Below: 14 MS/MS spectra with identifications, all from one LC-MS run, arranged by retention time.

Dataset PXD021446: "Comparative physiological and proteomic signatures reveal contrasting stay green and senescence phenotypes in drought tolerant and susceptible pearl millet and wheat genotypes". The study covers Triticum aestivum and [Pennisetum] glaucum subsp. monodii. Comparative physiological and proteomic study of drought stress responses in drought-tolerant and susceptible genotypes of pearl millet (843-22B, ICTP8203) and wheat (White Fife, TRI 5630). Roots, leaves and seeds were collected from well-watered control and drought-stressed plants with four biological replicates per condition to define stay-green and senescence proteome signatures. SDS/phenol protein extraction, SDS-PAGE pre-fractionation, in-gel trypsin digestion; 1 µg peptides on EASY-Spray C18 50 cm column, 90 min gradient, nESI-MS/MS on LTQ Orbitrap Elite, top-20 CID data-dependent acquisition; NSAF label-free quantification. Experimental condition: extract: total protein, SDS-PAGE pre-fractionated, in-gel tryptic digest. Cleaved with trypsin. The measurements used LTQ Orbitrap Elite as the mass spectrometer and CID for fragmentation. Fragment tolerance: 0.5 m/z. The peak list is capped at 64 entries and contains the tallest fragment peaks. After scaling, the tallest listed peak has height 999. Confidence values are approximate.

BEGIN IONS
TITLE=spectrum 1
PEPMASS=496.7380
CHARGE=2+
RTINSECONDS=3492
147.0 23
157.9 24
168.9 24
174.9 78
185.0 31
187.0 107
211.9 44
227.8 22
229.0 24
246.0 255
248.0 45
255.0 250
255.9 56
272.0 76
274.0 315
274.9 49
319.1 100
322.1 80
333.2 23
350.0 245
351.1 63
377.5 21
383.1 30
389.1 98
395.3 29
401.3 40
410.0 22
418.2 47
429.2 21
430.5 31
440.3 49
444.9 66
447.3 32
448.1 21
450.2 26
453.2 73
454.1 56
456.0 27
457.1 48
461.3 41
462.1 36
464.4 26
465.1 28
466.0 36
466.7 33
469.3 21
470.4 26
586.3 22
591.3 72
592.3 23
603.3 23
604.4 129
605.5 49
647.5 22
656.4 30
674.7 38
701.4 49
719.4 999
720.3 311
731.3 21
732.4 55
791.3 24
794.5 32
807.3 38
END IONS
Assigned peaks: y1+ at 147.0 | y2+ at 248.0 | y3+ at 319.1 | y4+ at 418.2 | y6+ at 604.4 | y7+ at 719.4 | b2+ at 274.0 | b3+ at 389.1 | y6-H2O+ at 586.3 | y7-H2O+ at 701.4 | a2+ at 246.0 | y6+ isotope at 605.5 | y7+ isotope at 720.3
Call: SWDEGVATK (confidence 99%)
Precursor error: +0.4 ppm; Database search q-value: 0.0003; Order not fixed by the main ion series: S1-W2, E4-G5

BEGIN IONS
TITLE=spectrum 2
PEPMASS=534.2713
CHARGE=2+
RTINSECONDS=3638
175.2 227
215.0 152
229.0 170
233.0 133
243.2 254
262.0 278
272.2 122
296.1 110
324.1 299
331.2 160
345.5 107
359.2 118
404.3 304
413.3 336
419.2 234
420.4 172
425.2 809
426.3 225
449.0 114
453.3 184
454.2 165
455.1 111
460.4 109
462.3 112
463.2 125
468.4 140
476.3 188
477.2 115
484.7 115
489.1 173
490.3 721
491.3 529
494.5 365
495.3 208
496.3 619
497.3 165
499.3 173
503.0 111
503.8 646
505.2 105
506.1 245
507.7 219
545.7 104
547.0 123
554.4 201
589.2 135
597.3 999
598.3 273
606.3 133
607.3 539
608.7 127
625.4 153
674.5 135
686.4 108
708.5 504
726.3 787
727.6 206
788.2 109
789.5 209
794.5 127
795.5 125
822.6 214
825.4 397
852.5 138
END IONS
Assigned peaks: y1+ at 175.2 | y3+ at 425.2 | y4+ at 496.3 | y5+ at 597.3 | y6+ at 726.3 | y7+ at 825.4 | y7++ at 413.3 | b2+ at 243.2 | b3-H2O+ at 324.1 | b4-H2O+ at 453.3 | b6-H2O+ at 625.4 | y3+ isotope at 426.3 | y4+ isotope at 497.3 | y5+ isotope at 598.3
Call: ELVETAYSR (confidence 99%)
Precursor error: -1.3 ppm; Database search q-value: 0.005; Order not fixed by the main ion series: E1-L2, Y7-S8

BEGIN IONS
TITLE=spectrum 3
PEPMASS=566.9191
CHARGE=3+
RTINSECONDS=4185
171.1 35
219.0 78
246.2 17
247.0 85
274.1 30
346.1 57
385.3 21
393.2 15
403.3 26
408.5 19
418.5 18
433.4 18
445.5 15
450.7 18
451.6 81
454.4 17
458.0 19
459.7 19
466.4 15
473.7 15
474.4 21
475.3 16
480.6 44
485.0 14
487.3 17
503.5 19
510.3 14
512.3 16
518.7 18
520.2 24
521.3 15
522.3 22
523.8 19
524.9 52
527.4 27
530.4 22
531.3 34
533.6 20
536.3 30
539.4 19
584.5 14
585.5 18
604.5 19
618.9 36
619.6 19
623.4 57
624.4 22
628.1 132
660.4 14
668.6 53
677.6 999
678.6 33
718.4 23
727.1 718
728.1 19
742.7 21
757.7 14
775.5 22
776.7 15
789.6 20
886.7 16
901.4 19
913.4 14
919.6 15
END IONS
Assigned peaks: y2+ at 274.1 | y3+ at 403.3 | y5+ at 623.4 | y7++ at 451.6 | y10++ at 628.1 | y11++ at 677.6 | y12++ at 727.1 | b2+ at 247.0 | b3+ at 346.1 | y3-H2O+ at 385.3 | y10-H2O++ at 618.9 | a2+ at 219.0 | y5+ isotope at 624.4
Call: DMVVESHDYGYEVR (confidence 99%)
Precursor error: -0.0 ppm; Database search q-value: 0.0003; Order not fixed by the main ion series: D1-M2, E5-H7, D8-Y9, G10-Y11, V13-R14

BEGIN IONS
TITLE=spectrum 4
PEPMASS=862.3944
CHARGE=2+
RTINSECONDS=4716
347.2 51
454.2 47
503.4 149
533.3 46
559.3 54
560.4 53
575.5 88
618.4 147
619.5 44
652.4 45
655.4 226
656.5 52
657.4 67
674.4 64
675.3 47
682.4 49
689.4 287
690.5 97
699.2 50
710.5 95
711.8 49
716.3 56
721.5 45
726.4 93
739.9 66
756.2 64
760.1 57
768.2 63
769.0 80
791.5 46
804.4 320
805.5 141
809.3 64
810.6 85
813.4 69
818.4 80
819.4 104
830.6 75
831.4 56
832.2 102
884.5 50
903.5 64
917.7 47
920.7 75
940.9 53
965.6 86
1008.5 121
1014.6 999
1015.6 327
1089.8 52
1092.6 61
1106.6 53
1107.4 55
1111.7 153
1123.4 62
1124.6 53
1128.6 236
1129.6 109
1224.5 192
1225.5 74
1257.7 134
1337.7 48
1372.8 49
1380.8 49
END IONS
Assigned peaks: y4+ at 503.4 | y5+ at 618.4 | y6+ at 689.4 | y7+ at 804.4 | y9+ at 1014.6 | y10+ at 1128.6 | y11+ at 1257.7 | y12+ at 1372.8 | b6+ at 710.5 | b10+ at 1106.6 | y10-NH3+ at 1111.7 | b8-NH3+ at 903.5 | a6+ at 682.4 | y5+ isotope at 619.5 | y6+ isotope at 690.5 | y7+ isotope at 805.5 | y9+ isotope at 1015.6 | y10+ isotope at 1129.6
Call: STYDENPLDADNLTR (confidence 99%)
Precursor error: +2.7 ppm; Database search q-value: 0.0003; Order not fixed by the main ion series: S1-Y3, P7-L8, N12-R15

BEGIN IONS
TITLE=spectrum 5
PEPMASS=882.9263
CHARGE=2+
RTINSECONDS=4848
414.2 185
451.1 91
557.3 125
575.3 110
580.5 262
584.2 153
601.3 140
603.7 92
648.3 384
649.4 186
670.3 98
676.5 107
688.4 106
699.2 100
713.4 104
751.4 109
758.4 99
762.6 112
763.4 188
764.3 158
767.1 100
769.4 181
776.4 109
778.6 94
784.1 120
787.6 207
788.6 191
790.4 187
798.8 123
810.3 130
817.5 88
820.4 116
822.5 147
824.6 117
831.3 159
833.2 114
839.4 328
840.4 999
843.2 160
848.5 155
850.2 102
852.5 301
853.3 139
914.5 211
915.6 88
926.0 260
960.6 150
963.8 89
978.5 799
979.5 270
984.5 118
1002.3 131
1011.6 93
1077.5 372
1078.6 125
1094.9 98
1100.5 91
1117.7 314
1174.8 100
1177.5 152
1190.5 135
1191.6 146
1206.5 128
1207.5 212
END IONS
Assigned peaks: y5+ at 648.3 | y6+ at 763.4 | y8+ at 978.5 | y9+ at 1077.5 | y10+ at 1190.5 | y13++ at 762.6 | b6+ at 575.3 | b7+ at 688.4 | b8+ at 787.6 | b11+ at 1117.7 | b6-H2O+ at 557.3 | b7-H2O+ at 670.3 | b10-H2O+ at 984.5 | y5+ isotope at 649.4 | y8+ isotope at 979.5 | y9+ isotope at 1078.6
Call: LGADAFLVSQDPEQM[+15.9949]K (confidence 90%)
Precursor error: -1.1 ppm; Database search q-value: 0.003; Order not fixed by the main ion series: L1-A3, D4-F6, S9-Q10, P12-K16

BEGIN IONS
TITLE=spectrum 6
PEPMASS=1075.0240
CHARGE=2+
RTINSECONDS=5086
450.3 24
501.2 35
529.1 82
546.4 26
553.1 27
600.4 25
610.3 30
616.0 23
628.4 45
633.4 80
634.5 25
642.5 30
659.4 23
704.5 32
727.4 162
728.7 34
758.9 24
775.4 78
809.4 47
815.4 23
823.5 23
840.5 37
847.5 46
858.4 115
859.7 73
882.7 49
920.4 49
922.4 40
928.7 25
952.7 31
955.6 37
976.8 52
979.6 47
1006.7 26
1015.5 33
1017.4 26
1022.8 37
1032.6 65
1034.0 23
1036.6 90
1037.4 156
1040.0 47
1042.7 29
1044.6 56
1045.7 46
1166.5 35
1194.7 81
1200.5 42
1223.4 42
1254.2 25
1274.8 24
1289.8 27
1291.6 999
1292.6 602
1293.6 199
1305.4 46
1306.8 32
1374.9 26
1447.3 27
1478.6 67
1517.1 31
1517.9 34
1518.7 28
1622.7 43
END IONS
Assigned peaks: y5+ at 546.4 | y6+ at 633.4 | y7+ at 704.5 | y8+ at 775.4 | y9+ at 922.4 | y10+ at 979.6 | y11+ at 1036.6 | y13+ at 1194.7 | y14+ at 1291.6 | b8+ at 858.4 | b9+ at 955.6 | b10+ at 1042.7 | b14+ at 1374.9 | y16-NH3+ at 1517.9 | b8-H2O+ at 840.5 | y6+ isotope at 634.5 | y14+ isotope at 1292.6
Call: VVISESGWPSAGGFAASADNAR (confidence 90%)
Precursor error: +4.6 ppm; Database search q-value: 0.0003; Order not fixed by the main ion series: V1-W8, A18-R22

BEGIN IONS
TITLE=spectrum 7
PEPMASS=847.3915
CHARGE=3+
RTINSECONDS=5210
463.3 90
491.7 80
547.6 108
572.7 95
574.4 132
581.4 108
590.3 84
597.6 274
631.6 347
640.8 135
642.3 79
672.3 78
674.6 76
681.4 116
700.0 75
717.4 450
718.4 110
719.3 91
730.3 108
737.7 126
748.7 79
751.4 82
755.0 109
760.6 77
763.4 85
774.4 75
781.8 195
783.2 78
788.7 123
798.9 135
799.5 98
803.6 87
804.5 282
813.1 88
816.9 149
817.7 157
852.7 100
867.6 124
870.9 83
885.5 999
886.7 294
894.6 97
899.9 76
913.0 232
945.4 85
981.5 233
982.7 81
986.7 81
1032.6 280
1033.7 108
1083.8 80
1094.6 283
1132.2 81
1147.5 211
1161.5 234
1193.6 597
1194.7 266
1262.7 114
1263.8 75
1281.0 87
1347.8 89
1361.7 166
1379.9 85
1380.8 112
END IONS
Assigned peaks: y6+ at 717.4 | y8+ at 885.5 | y9+ at 1032.6 | y10+ at 1161.5 | y12+ at 1347.8 | y12++ at 674.6 | y19+++ at 700.0 | b10+ at 981.5 | b11+ at 1094.6 | b12+ at 1193.6 | b12++ at 597.6 | b13++ at 640.8 | b14+ at 1379.9 | b15++ at 755.0 | b13-H2O+ at 1262.7 | b14-H2O+ at 1361.7 | b14-H2O++ at 681.4 | y10++ or b6+ at 581.4 | y6+ isotope at 718.4 | y8+ isotope at 886.7 | y9+ isotope at 1033.7 | b12+ isotope at 1194.7 | b13-H2O+ isotope at 1263.8
Call: [+42.0106]-ATGGDHAAEELVSVEM[+15.9949]PAPEGWTK (confidence 99%)
Precursor error: -0.4 ppm; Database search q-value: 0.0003; Order not fixed by the main ion series: A1-D5, H6-E10, P17-A18, P19-K24

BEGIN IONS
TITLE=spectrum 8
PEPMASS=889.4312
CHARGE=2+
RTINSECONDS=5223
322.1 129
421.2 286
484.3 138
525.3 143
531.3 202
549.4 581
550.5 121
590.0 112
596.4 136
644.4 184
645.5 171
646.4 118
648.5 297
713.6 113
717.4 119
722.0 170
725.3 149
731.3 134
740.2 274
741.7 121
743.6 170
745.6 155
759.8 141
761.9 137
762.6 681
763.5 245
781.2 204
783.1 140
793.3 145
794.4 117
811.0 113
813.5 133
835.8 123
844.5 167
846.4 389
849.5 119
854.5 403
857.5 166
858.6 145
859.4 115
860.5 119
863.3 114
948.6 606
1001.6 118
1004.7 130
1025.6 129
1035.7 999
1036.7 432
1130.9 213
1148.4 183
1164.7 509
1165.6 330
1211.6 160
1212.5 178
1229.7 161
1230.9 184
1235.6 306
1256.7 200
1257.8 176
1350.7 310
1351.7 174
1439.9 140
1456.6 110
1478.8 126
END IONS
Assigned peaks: y2+ at 322.1 | y3+ at 421.2 | y4+ at 549.4 | y5+ at 648.5 | y6+ at 762.6 | y7+ at 948.6 | y8+ at 1035.7 | y9+ at 1164.7 | y10+ at 1235.6 | y11+ at 1350.7 | y12+ at 1478.8 | y12++ at 740.2 | b7+ at 743.6 | b11+ at 1229.7 | b13+ at 1456.6 | y4-H2O+ at 531.3 | y6-NH3+ at 745.6 | b5-H2O+ at 525.3 | b6-H2O+ at 596.4 | b7-H2O+ at 725.3 | b8-NH3+ at 813.5 | b11-H2O+ at 1211.6 | b11-NH3+ at 1212.5 | y4+ isotope at 550.5 | y6+ isotope at 763.5 | y8+ isotope at 1036.7 | y9+ isotope at 1165.6 | y11+ isotope at 1351.7
Call: EAVQDAESWNVQVFR (confidence 99%)
Precursor error: +2.7 ppm; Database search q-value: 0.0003; Order not fixed by the main ion series: E1-V3, F14-R15

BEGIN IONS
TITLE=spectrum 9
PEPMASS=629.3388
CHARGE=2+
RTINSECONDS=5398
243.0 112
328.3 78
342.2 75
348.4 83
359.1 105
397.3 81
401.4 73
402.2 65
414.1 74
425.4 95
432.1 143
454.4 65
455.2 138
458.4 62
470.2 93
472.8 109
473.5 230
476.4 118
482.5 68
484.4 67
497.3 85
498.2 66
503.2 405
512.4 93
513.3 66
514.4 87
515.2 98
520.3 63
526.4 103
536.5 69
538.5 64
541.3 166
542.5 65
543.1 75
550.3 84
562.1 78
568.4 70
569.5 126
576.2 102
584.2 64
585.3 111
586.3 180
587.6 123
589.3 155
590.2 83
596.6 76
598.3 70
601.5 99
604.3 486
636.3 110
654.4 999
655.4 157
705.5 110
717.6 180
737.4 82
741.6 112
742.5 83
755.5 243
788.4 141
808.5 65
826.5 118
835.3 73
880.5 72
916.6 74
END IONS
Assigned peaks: y4+ at 432.1 | y5+ at 503.2 | y6+ at 604.3 | y8+ at 788.4 | y9+ at 916.6 | b3+ at 342.2 | b4+ at 470.2 | b5+ at 541.3 | b6+ at 654.4 | b7+ at 755.5 | b8+ at 826.5 | y4-H2O+ at 414.1 | y6-H2O+ at 586.3 | b6-H2O+ at 636.3 | b7-H2O+ at 737.4 | b8-H2O+ at 808.5 | b5+ isotope at 542.5 | b6+ isotope at 655.4
Call: LEVQALTAGDQL (confidence 99%)
Precursor error: +1.4 ppm; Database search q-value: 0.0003; Order not fixed by the main ion series: L1-V3, G9-L12

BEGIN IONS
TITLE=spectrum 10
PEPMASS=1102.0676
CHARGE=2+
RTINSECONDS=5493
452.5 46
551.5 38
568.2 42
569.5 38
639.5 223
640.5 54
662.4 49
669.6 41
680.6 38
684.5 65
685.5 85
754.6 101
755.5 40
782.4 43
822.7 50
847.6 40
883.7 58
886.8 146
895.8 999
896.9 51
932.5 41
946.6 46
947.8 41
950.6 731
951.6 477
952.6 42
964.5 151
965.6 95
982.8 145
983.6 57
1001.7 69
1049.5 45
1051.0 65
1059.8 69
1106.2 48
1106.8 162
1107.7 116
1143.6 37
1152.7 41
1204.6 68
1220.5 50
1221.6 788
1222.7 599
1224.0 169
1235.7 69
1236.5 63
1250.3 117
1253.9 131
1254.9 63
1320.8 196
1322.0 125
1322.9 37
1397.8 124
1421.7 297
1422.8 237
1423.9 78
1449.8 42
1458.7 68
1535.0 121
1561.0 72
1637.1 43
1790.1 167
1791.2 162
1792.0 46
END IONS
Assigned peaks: y5+ at 639.5 | y6+ at 754.6 | y8+ at 950.6 | y9+ at 1049.5 | y10+ at 1106.8 | y11+ at 1221.6 | y12+ at 1320.8 | y13+ at 1421.7 | y14+ at 1535.0 | y17+ at 1790.1 | y17++ at 895.8 | b8+ at 669.6 | b9+ at 782.4 | b10+ at 883.7 | b11+ at 982.8 | b14+ at 1253.9 | b16+ at 1449.8 | y8-H2O+ at 932.5 | y11-NH3+ at 1204.6 | y17-H2O++ at 886.8 | b11-H2O+ at 964.5 | b14-H2O+ at 1235.7 | y5+ isotope at 640.5 | y6+ isotope at 755.5 | y8+ isotope at 951.6 | b11-H2O+ isotope at 965.6 | b11+ isotope at 983.6 | y10+ isotope at 1107.7 | y11+ isotope at 1222.7 | b14+ isotope at 1254.9 | y12+ isotope at 1322.0 | y13+ isotope at 1422.8 | y17+ isotope at 1791.2
Call: AGGVEPGTLTVDGVPVDSYLTR (confidence 99%)
Precursor error: +1.7 ppm; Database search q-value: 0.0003; Order not fixed by the main ion series: A1-E5, P6-T8, P15-V16, S18-R22

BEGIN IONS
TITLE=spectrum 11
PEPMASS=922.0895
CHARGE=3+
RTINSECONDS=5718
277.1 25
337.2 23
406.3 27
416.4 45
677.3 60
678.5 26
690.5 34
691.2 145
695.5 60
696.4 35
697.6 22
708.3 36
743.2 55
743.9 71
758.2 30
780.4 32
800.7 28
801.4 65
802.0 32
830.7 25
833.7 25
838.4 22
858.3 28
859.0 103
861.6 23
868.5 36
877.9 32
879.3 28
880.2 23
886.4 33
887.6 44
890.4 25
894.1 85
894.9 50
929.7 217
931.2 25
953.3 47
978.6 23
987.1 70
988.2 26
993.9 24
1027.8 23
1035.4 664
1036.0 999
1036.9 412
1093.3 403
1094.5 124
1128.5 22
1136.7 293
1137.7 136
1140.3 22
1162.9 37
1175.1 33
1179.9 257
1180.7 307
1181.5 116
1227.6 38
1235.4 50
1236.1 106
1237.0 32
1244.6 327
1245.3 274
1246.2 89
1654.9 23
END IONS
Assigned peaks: y3+ at 416.4 | y15++ at 858.3 | y16++ at 894.1 | y17++ at 929.7 | y18++ at 987.1 | y19++ at 1035.4 | y19+++ at 691.2 | y20++ at 1093.3 | y21++ at 1136.7 | y22++ at 1179.9 | y23++ at 1244.6 | b2+ at 277.1 | b3+ at 406.3 | b22++ at 1175.1 | b6-H2O+ at 677.3 | b6-H2O+ isotope at 678.5
Call: YLESSDPDAADDAEGEADRLLDQIR (confidence 99%)
Precursor error: -0.2 ppm; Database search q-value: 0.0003; Order not fixed by the main ion series: Y1-L2, D11-D22, Q23-R25

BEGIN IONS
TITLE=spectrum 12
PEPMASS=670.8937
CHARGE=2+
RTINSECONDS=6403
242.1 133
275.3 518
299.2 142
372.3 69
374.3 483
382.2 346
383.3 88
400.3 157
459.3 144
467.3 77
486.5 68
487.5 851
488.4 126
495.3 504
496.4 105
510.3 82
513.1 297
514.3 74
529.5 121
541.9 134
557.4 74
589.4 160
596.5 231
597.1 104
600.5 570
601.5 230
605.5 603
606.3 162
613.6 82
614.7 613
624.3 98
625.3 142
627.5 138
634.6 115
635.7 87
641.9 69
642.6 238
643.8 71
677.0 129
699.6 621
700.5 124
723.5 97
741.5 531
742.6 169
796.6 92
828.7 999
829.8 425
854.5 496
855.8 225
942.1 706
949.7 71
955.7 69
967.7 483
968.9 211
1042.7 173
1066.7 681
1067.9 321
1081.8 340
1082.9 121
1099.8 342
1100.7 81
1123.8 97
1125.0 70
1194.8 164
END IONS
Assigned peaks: y3+ at 275.3 | y4+ at 374.3 | y5+ at 487.5 | y6+ at 600.5 | y7+ at 699.6 | y8+ at 828.7 | y10+ at 1042.7 | y11+ at 1099.8 | y12++ at 614.7 | b2+ at 242.1 | b3+ at 299.2 | b4+ at 400.3 | b7+ at 741.5 | b8+ at 854.5 | b9+ at 967.7 | b10+ at 1066.7 | b11+ at 1123.8 | b12+ at 1194.8 | b4-H2O+ at 382.2 | b5-H2O+ at 495.3 | b7-H2O+ at 723.5 | b9-H2O+ at 949.7 | a4+ at 372.3 | y5+ isotope at 488.4 | y6+ isotope at 601.5 | y7+ isotope at 700.5 | b7+ isotope at 742.6 | y8+ isotope at 829.8 | y11+ isotope at 1100.7 | b11+ isotope at 1125.0
Call: [+42.0106]-AQGTLEVLLVGAK (confidence 99%)
Precursor error: +1.3 ppm; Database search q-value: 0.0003; Order not fixed by the main ion series: none

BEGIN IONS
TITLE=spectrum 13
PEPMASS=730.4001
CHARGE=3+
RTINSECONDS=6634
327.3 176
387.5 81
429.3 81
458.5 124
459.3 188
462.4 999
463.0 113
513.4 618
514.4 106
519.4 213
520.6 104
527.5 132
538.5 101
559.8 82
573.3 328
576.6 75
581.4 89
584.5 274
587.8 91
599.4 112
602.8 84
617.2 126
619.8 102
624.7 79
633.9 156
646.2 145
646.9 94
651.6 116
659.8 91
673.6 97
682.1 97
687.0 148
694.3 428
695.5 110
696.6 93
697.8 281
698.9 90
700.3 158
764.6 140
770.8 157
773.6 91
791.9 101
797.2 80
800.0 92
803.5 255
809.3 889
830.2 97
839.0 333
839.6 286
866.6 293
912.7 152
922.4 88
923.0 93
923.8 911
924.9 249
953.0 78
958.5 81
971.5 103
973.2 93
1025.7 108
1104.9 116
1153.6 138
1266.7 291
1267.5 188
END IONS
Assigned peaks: y5+ at 513.4 | y6+ at 584.5 | y9+ at 923.8 | y9++ at 462.4 | y15++ at 809.3 | y16++ at 866.6 | y17++ at 923.0 | b5+ at 458.5 | b6+ at 573.3 | b9+ at 912.7 | b10+ at 1025.7 | b11+ at 1153.6 | b12+ at 1266.7 | b12++ at 633.9 | b15++ at 803.5 | b16++ at 839.0 | b4-H2O+ at 327.3 | y5+ isotope at 514.4 | y9+ isotope at 924.9 | b12+ isotope at 1267.5
Call: DASALDPELLQLPELAPGALR (confidence 99%)
Precursor error: +2.1 ppm; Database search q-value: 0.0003; Order not fixed by the main ion series: D1-A4, P7-L9, P13-L15, P17-R21

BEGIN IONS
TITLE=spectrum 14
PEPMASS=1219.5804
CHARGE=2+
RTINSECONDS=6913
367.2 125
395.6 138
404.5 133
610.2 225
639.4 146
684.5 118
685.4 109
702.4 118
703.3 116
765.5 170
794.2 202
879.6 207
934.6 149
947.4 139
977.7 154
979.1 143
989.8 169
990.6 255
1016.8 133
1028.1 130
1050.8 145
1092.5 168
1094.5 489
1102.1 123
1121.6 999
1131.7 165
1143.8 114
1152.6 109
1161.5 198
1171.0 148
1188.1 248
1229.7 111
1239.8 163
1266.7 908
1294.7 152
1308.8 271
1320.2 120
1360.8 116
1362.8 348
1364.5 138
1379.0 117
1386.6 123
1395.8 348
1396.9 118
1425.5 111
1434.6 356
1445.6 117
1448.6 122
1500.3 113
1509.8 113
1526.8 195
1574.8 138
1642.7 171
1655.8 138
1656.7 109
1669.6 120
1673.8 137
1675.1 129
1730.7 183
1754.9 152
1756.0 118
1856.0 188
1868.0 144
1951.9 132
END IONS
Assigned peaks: y6+ at 765.5 | y8+ at 977.7 | y11+ at 1308.8 | y12+ at 1395.8 | y13+ at 1526.8 | y15+ at 1754.9 | y16+ at 1868.0 | y16++ at 934.6 | b7+ at 684.5 | b15+ at 1574.8 | b16+ at 1673.8 | y13-NH3+ at 1509.8 | y12+ isotope at 1396.9 | y15+ isotope at 1756.0
Call: GVDLDALLDMSTDDLVQM[+15.9949]FPAR (confidence 90%)
Precursor error: -1.7 ppm; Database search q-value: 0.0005; Order not fixed by the main ion series: G1-A6, L8-D9, T12-D14, Q17-R22